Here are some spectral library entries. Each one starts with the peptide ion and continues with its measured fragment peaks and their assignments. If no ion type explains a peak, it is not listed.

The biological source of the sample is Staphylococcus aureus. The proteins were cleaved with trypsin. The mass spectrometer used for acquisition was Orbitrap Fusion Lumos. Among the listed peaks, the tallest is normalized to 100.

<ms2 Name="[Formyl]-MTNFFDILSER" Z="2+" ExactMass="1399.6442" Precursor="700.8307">
<mass>120.080 160.042 175.118 198.086 201.122 216.097 229.118 233.094 243.079 261.089 304.160 347.136 357.122 374.167 375.133 376.185 391.193 410.172 487.254 494.203 504.196 504.277 522.201 617.361 714.373 732.389 879.456 1026.525 1123.544 1140.568</mass>
<y>5 2 9 5 2 8 3 5 13 12 4 2 28 4 19 3 23 3 3 4 2 25 9 54 3 63 100 46 10 13</y>
<label>"Imm-F" "b1" "y1" "int TN-H2O" "int LS" "int TN" "int DI" "a2" "b2-H2O" "b2" "y2" "a3" "b3-H2O" "y3-NH3" "b3" "int FDI" "y3" "int FFD" "y4-NH3" "a4" "b4-H2O" "y4" "b4" "y5" "y6-H2O" "y6" "y7" "y8" "y9-NH3" "y9"</label>
</ms2>
ID confidence: good, 90%

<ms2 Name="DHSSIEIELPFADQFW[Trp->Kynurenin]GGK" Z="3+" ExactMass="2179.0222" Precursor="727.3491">
<mass>120.080 129.101 204.132 215.138 217.132 243.133 244.091 245.127 253.092 261.154 315.128 316.165 322.112 340.125 409.147 427.156 431.192 434.203 451.229 456.209 512.245 522.230 540.241 559.250 598.297 651.274 669.283 706.317 709.332 754.373 764.357 782.367 823.371 824.360 841.384 883.411 893.402 911.410 996.497 1006.476 1024.494 1041.480 1059.492 1138.533 1156.542</mass>
<y>2 1 1 2 13 3 2 8 8 5 2 4 1 5 4 4 6 4 4 1 3 11 10 4 7 9 51 3 4 4 5 34 4 2 15 4 14 83 2 3 18 6 27 29 100</y>
<label>"Imm-F" "y1-H2O" "y2" "int IE-CO" "int PF-CO" "int IE" "int DQ" "int PF" "b2" "y3" "int ADQ" "int PFA" "b3-H2O" "b3" "b4-H2O" "b4" "int PFAD" "y4-NH3" "y4" "b8++" "a5" "b5-H2O" "b5" "int PFADQ" "y5" "b6-H2O" "b6" "int PFADQF" "y6-NH3" "a7" "b7-H2O" "b7" "y7-H2O" "y7-NH3" "y7" "a8" "b8-H2O" "b8" "a9" "b9-H2O" "b9" "y9-H2O" "y9" "y10-H2O" "y10"</label>
</ms2>
ID confidence: good, 90%